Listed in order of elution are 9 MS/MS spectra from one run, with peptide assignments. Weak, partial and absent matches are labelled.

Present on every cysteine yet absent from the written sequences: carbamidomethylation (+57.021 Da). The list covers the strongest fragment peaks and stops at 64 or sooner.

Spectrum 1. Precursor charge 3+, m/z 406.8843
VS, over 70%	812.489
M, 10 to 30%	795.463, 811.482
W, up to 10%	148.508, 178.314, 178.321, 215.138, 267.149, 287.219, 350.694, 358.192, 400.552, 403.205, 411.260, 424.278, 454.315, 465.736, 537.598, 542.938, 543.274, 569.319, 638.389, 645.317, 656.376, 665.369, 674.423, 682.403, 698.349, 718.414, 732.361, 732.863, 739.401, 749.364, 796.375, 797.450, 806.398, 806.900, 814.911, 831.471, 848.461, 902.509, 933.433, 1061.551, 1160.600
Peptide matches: {"LRHFFEVDR": "90%"}
What each peak is:
- c_2, 287.219
- c_3, 424.278
- c_5, 718.414
- z_6, 796.375
- z_7, 933.433
- c_8, 1061.551

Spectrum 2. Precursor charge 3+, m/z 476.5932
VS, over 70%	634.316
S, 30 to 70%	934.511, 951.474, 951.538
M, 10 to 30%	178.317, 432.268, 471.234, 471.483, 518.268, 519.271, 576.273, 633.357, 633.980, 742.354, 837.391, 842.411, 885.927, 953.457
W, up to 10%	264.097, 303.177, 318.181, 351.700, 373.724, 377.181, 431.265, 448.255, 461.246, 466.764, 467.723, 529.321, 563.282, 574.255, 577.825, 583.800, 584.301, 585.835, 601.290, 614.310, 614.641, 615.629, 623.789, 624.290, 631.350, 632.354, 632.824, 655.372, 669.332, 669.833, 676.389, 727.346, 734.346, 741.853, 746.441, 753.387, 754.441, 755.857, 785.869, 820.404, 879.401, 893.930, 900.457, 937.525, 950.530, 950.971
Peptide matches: {"AADVLEHFELKR": "45%", "AADVIEHFELKR": "45%"}
What each peak is, assuming the first:
- z_4, 529.321
- b_10²⁺, 563.282
- z_9²⁺, 577.825
- y_9²⁺, 585.835
- z_5, 676.389
- c_7, 753.387
- c_8, 900.457

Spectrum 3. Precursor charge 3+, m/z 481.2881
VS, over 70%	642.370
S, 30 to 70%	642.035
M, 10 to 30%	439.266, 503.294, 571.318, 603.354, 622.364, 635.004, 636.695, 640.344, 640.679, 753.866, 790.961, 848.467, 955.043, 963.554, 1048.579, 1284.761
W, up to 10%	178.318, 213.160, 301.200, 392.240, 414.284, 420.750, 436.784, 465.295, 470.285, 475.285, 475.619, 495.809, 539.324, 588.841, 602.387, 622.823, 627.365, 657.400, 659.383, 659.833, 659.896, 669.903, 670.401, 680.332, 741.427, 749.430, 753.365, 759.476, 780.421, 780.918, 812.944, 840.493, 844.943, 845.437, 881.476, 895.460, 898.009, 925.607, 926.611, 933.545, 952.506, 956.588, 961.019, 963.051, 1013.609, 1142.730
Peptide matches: {"SRAELLLGVGTLGR": "90%"}
What each peak is:
- b_7²⁺, 392.240
- b_8²⁺, 420.750
- b_9²⁺, 470.285
- p-H2O³⁺, 475.285
- p-H2O³⁺+i, 475.619
- y_5, 503.294
- y_7, 659.383
- z_13²⁺, 669.903
- z_13²⁺+i, 670.401
- b_8, 840.493
- c_9, 956.588
- c_10, 1013.609
- c_13, 1284.761

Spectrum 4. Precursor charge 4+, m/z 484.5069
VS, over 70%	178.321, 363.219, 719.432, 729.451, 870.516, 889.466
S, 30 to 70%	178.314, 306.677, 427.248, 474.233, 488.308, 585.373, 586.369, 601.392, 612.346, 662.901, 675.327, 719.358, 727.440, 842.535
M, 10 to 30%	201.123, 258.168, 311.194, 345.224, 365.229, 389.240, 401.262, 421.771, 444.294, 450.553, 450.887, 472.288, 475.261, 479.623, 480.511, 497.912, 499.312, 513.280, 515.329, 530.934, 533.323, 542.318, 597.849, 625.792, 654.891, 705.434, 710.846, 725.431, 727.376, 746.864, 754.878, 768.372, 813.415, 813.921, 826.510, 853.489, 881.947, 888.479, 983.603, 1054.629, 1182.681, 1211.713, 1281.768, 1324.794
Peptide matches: {"RHTGPSDALDAEVAAVIGR": "50%", "RHTGPSDALDAEVAAVLGR": "50%"}
What each peak is, assuming the first:
- y_5²⁺, 258.168
- c_2, 311.194
- y_3, 345.224
- y_4, 444.294
- b_13³⁺, 450.553
- b_13³⁺+i, 450.887
- b_14³⁺, 474.233
- b_15³⁺, 497.912
- z_5, 499.312
- y_5, 515.329
- b_16³⁺, 530.934
- y_6, 586.369
- b_12²⁺, 625.792
- b_13²⁺, 675.327
- b_14²⁺, 710.846
- c_14²⁺, 719.358
- c_15²⁺, 754.878
- c_7, 768.372
- z_17²⁺, 813.415
- z_18²⁺, 881.947
- c_18²⁺, 889.466
Apparently also in the isolation window: RVQEVLQLVELK [z=3] - y_3 389.240, y_4 488.308, b_4 513.280, y_5 601.392, b_5 612.346, b_6 725.431, y_6 729.451, y_7 842.535, b_7 853.489

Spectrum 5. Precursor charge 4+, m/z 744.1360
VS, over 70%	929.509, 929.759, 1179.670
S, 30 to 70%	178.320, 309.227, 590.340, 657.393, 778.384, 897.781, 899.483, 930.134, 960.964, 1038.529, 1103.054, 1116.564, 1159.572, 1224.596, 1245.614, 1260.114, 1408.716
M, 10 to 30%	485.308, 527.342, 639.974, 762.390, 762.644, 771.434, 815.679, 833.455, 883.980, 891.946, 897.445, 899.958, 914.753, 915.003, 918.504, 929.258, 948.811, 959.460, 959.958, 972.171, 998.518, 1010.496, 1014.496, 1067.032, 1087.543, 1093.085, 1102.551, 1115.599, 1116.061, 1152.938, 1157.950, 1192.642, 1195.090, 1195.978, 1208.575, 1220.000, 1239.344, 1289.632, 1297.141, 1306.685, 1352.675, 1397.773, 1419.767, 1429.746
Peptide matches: {"LGLPSTANAGGVHNLFVTHGDEDQAALLR": "99%"}
What each peak is:
- c_5, 485.308
- z_5, 527.342
- c_7, 657.393
- c_8, 771.434
- z_14²⁺, 778.384
- c_17²⁺, 833.455
- c_18²⁺, 883.980
- z_16²⁺, 891.946
- y_26³⁺, 897.445
- y_26³⁺+i, 897.781
- y_16²⁺, 899.958
- z_28³⁺, 948.811
- z_9, 1014.496
- c_21²⁺, 1038.529
- z_20²⁺, 1067.032
- y_10, 1087.543
- z_21²⁺, 1102.551
- c_22²⁺, 1103.054
- z_22²⁺, 1159.572
- c_13, 1192.642
- z_23²⁺, 1195.090
- z_11, 1208.575
- y_11, 1224.596
- z_24²⁺, 1245.614
- c_25²⁺, 1260.114
- y_25²⁺, 1297.141
- c_14, 1306.685
- c_15, 1419.767

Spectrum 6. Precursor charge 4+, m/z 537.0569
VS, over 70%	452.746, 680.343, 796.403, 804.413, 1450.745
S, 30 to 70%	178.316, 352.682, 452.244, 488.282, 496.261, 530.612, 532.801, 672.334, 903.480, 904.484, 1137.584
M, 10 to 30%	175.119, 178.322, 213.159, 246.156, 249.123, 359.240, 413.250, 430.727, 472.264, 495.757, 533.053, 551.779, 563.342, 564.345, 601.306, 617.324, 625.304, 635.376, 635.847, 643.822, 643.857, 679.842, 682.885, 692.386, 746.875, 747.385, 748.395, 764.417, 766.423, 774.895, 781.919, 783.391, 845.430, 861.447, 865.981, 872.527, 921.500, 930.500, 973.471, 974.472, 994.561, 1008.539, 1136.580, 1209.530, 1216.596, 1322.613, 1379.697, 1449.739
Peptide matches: {"IRELSFLNSGVGIVLKDER": "90%"}
What each peak is:
- y_1, 175.119
- p-NH3⁴⁺, 532.801
- p-NH3⁴⁺+i, 533.053
- z_12²⁺, 635.847
- y_12²⁺, 643.857
- z_13²⁺, 692.386
- z_16²⁺, 865.981
- y_7, 872.527
- z_17²⁺, 930.500
- c_18²⁺, 994.561
Apparently also in the isolation window: VLYEIEGVSEELAR [z=3] - b_2 213.159, y_2 246.156, y_3 359.240, y_4 488.282, y_5 617.324, b_7 804.413, b_8 903.480

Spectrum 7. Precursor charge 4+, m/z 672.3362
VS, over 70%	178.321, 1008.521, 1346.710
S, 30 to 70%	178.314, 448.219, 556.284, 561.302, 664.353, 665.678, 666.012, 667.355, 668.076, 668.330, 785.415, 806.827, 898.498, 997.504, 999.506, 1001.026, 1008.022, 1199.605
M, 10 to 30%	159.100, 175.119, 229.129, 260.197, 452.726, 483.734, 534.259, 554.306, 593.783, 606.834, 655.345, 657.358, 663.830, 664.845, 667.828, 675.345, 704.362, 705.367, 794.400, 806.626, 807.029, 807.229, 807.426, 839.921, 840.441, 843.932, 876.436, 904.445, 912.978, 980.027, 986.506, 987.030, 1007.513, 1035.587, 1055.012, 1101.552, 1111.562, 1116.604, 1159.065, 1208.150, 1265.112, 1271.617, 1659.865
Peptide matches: {"QQPDGVVYDLALFGTTDRDKYER": "90%"}
What each peak is:
- z_1, 159.100
- y_1, 175.119
- a_2, 229.129
- p-H2O⁴⁺, 667.828
- p-NH3⁴⁺, 668.076
- p-NH3⁴⁺+i, 668.330
- c_8, 904.445
- c_18²⁺, 997.504
- c_19²⁺, 1055.012
- z_19²⁺, 1101.552
- z_20²⁺, 1159.065
- c_22²⁺, 1265.112
- z_22²⁺, 1271.617

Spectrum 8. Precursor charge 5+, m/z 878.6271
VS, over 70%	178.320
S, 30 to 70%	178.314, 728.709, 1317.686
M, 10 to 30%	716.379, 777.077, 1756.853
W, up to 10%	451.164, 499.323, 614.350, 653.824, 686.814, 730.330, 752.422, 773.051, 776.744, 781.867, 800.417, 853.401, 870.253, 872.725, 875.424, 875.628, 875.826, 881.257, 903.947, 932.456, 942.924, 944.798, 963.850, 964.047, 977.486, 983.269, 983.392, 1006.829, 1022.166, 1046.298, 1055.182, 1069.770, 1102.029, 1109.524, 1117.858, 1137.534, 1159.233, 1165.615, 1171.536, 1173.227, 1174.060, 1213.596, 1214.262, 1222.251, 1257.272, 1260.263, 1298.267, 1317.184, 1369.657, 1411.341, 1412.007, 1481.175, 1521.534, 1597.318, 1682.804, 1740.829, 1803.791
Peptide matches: {"LPSALDNRPM(+15.99)RFDEWEAISPQTIFVSATPGNYEAEHAGR": "60%"}
What each peak is:
- c_5, 499.323
- c_6, 614.350
- y_13²⁺, 686.814
- c_12²⁺, 716.379
- y_14²⁺, 730.330
- y_16²⁺, 853.401
- b_25³⁺, 977.486
- c_38³⁺, 1411.341

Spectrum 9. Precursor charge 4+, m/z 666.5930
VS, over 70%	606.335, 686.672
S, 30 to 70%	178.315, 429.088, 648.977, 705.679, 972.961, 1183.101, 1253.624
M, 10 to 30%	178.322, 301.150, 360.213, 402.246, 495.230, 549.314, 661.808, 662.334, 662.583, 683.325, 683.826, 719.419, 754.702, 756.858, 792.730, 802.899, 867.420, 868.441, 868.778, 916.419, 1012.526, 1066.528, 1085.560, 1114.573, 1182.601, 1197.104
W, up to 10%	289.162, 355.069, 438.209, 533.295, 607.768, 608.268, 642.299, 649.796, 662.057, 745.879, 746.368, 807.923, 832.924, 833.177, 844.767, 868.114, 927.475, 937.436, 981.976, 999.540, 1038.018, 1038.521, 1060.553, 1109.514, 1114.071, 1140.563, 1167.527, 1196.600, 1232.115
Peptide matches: {"DAPHGFAVTHAQQLNEDLLGFLNR": "90%"}
What each peak is:
- y_2, 289.162
- c_3, 301.150
- y_6²⁺, 360.213
- y_3, 402.246
- c_4, 438.209
- c_5, 495.230
- z_4, 533.295
- y_4, 549.314
- y_5, 606.335
- c_6, 642.299
- b_18³⁺, 648.977
- p-NH3⁴⁺, 662.334
- p-NH3⁴⁺+i, 662.583
- b_19³⁺, 686.672
- b_20³⁺, 705.679
- y_6, 719.419
- c_14²⁺, 745.879
- b_21³⁺, 754.702
- c_15²⁺, 802.899
- z_14²⁺, 807.923
- z_23³⁺, 844.767
- c_16²⁺, 867.420
- b_17²⁺, 916.419
- b_18²⁺, 972.961
- c_19²⁺, 1038.018
- c_19²⁺+i, 1038.521
- z_9, 1060.553
- c_20²⁺, 1066.528
- z_19²⁺, 1085.560
- z_20²⁺, 1114.071
- z_20²⁺+i, 1114.573
- z_21²⁺, 1182.601
- z_21²⁺+i, 1183.101
- c_22²⁺, 1196.600
- c_22²⁺+i, 1197.104
- c_23²⁺, 1253.624

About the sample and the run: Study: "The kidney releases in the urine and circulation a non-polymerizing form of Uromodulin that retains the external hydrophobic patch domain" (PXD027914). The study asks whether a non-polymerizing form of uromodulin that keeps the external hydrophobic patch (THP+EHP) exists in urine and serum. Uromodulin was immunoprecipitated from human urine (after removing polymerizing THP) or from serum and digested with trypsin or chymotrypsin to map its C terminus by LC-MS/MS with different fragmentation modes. Immunoprecipitation with anti-THP+EHP antibody; urea denaturation, TCEP reduction, chloroacetamide alkylation, PNGase F deglycosylation, trypsin/LysC or chymotrypsin digestion, C18 cleanup; Orbitrap Fusion Lumos (CID or EThcD) or Exploris 480 with FAIMS. Sample conditions: organism: Homo sapiens; method: Orbitrap Fusion Lumos, trypsin digest, EThcD. The protease here was trypsin. Ion dissociation was performed by EThcD.